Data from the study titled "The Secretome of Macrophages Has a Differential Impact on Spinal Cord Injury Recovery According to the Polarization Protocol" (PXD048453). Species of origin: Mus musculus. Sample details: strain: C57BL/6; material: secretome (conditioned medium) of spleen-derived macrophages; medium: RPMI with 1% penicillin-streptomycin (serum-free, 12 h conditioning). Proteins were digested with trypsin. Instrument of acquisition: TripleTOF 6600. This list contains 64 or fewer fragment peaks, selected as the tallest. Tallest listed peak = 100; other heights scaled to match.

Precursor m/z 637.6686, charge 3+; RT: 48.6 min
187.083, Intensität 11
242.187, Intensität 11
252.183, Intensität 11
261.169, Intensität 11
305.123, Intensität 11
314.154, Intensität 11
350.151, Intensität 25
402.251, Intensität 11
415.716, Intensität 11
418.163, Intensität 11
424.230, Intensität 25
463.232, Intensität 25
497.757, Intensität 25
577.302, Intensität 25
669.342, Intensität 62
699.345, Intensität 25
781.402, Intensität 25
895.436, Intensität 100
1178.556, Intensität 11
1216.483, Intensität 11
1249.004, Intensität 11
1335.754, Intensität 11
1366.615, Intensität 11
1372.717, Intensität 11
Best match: YWLINNLVPEPHYPR
Confidence in the match: 0.90
Mods: none
Chemical formula: C92H131N23O22
Calculated monoisotopic mass: 1909.9839 Da
Precursor error: +0.0 ppm
Intensity explained: 48%
Species: Mus musculus
Measured neutral mass: 1909.984 Da
Order not fixed by the main ion series: Y1-W2, I4-L7, P9-E10, P11-R15
What each peak is: 669.342 -> y5, 895.436 -> y7, 497.757 -> y8++, 350.151 -> b2, 463.232 -> b3